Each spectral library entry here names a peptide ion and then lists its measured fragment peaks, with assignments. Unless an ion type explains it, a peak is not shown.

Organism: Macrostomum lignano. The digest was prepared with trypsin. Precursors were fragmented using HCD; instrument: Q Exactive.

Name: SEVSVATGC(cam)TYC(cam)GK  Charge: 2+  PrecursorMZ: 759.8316
102.055 , 5 [immonium E]; 129.102 , 18 [y1-H2O]; 133.043 , 4 [immonium C(cam)]; 136.076 , 13 [immonium Y];
147.113 , 6 [y1]; 159.076 , 4 [int(TG)]; 173.092 , 4 [int(AT)]; 187.108 , 20 [y2-NH3];
189.087 , 31 [a2]; 199.071 , 4 [b2-H2O]; 204.134 , 11 [y2]; 217.082 , 100 [b2];
254.149 , 4 [int(VAT-H2O)]; 258.145 , 4 [int(SVA)]; 272.160 , 4 [int(VAT)]; 298.139 , 11 [b3-H2O];
316.150 , 19 [b3]; 364.164 , 29 [y3]; 385.171 , 32 [b4-H2O]; 403.181 , 9 [b4];
484.240 , 6 [b5-H2O]; 527.228 , 13 [y4]; 628.275 , 10 [y5]; 788.303 , 4 [y6];
845.327 , 22 [y7]; 946.374 , 28 [y8]; 999.402 , 5 [y9-H2O]; 1017.411 , 39 [y9];
1116.482 , 8 [y10]; 1203.511 , 16 [y11]
Match probability: 99%

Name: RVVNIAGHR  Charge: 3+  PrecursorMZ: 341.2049
110.071 , 19 [immonium H]; 112.087 , 10 [immonium R-NH3]; 120.081 , 6 [b2-NH3 2+]; 156.592 , 8 [y2 2+];
157.108 , 6 [y1-H2O]; 158.092 , 10 [y1-NH3]; 167.093 , 6 [int(GH-CO)]; 175.119 , 65 [y1];
178.126 , 3 [b3 2+]; 185.103 , 9 [y3 2+]; 195.087 , 15 [int(GH)]; 220.622 , 8 [y4 2+];
228.181 , 7 [a2]; 256.176 , 26 [b2]; 266.125 , 6 [int(AGH)]; 295.151 , 5 [y2-NH3];
312.177 , 9 [y2]; 327.250 , 9 [a3]; 352.172 , 7 [y3-NH3]; 355.245 , 29 [b3];
369.199 , 70 [y3]; 423.209 , 6 [y4-NH3]; 440.236 , 59 [y4]; 441.292 , 14 [a4];
452.261 , 5 [b4-NH3]; 469.288 , 100 [b4]; 553.320 , 4 [y5]; 554.377 , 27 [a5];
582.372 , 16 [b5]
Match probability: 99%

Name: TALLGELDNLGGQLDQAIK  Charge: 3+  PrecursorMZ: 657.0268
101.072 , 31 [immonium Q]; 102.055 , 12 [immonium E]; 115.050 , 12 [int(GG)]; 129.102 , 28 [y1-H2O];
130.086 , 28 [y1-NH3]; 145.097 , 49 [a2]; 147.113 , 41 [y1]; 171.113 , 12 [int(LG)];
173.092 , 94 [b2]; 186.087 , 16 [int(GQ)]; 187.071 , 15 [int(GE)]; 199.181 , 19 [int(LL-CO)];
200.139 , 11 [int(NL-CO)]; 201.123 , 10 [int(LD-CO)]; 227.176 , 9 [int(LL)]; 228.134 , 9 [int(NL)];
229.118 , 10 [int(LD)]; 230.077 , 15 [int(DN)]; 243.108 , 14 [int(GGQ)]; 244.093 , 11 [int(DQ)];
260.197 , 16 [y2]; 268.166 , 11 [b3-H2O]; 286.176 , 69 [b3]; 300.155 , 20 [int(LGE)];
315.130 , 12 [int(DQA)]; 331.234 , 20 [y3]; 343.161 , 18 [int(LDN)]; 357.177 , 11 [int(QLD)];
399.261 , 12 [b4]; 415.183 , 8 [int(GELD)]; 428.215 , 10 [int(LDQA)]; 442.266 , 14 [y4-NH3];
459.293 , 20 [y4]; 567.313 , 9 [b6-H2O]; 574.321 , 34 [y5]; 585.328 , 18 [b6];
687.403 , 39 [y6]; 813.433 , 11 [b8]; 872.485 , 28 [y8]; 912.473 , 9 [y9-NH3];
929.506 , 100 [y9]; 1042.590 , 11 [y10]
Match probability: 99%

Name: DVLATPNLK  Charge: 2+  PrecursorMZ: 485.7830
129.103 , 4 [y1-H2O]; 130.087 , 1 [y1-NH3]; 147.113 , 3 [y1]; 157.134 , 7 [int(LA-CO)];
185.129 , 6 [int(LA)]; 185.165 , 3 [int(VL-CO)]; 187.108 , 100 [a2]; 199.108 , 1 [int(TP)];
212.103 , 12 [int(PN)]; 213.160 , 1 [int(VL)]; 215.103 , 37 [b2]; 260.197 , 5 [y2];
286.177 , 1 [int(LAT)]; 325.187 , 8 [int(PNL)]; 328.187 , 6 [b3]; 357.214 , 3 [y3-NH3];
374.240 , 4 [y3]; 426.234 , 2 [int(TPNL)]; 453.282 , 1 [y4-H2O]; 454.266 , 6 [y4-NH3];
471.293 , 41 [y4]; 554.330 , 5 [y5-H2O]; 572.341 , 14 [y5]; 625.366 , 7 [y6-H2O];
643.378 , 20 [y6]; 738.451 , 4 [y7-H2O]; 756.462 , 22 [y7]
Match probability: 99%

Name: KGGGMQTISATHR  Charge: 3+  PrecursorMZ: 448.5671
101.072 , 10 [immonium Q]; 104.053 , 4 [immonium M]; 110.072 , 11 [immonium H]; 131.082 , 6 [int(SA-CO)];
159.077 , 3 [int(SA)]; 175.119 , 21 [y1]; 239.114 , 3 [int(TH)]; 277.144 , 3 [y5-H2O 2+];
280.137 , 6 [b6 2+]; 286.151 , 5 [y5 2+]; 295.152 , 4 [y2-NH3]; 300.167 , 3 [b4];
303.112 , 3 [int(GGGM)]; 312.178 , 7 [y2]; 321.655 , 8 [b7-H2O 2+]; 330.660 , 4 [b7 2+];
396.200 , 3 [y3-NH3]; 413.227 , 12 [y3]; 414.180 , 2 [b5-NH3]; 431.207 , 20 [b5];
484.263 , 20 [y4]; 542.239 , 6 [b6-NH3]; 553.285 , 6 [y5-H2O]; 554.269 , 7 [y5-NH3];
559.266 , 17 [b6]; 571.296 , 100 [y5]; 642.304 , 16 [b7-H2O]; 643.292 , 4 [b7-NH3];
660.314 , 24 [b7]; 684.380 , 15 [y6]; 785.427 , 9 [y7]
Match probability: 99%

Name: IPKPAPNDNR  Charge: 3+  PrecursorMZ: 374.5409
112.087 , 3 [immonium R-NH3]; 158.093 , 2 [y1-NH3]; 175.119 , 11 [y1]; 272.137 , 3 [y2-NH3];
289.162 , 35 [y2]; 297.192 , 6 [int(KPA)]; 308.146 , 12 [y5 2+]; 327.129 , 3 [int(PND)];
351.203 , 2 [b7-NH3 2+]; 392.191 , 11 [y7 2+]; 394.245 , 4 [int(PKPA)]; 404.189 , 6 [y3];
447.724 , 2 [y8-NH3 2+]; 456.239 , 7 [y8 2+]; 495.220 , 3 [int(PAPND)]; 501.204 , 2 [y4-NH3];
504.767 , 2 [y9 2+]; 507.329 , 3 [b5]; 518.234 , 11 [y4]; 598.257 , 4 [y5-NH3];
615.286 , 28 [y5]; 686.323 , 7 [y6]; 766.349 , 6 [y7-NH3]; 783.376 , 100 [y7]
Match probability: 99%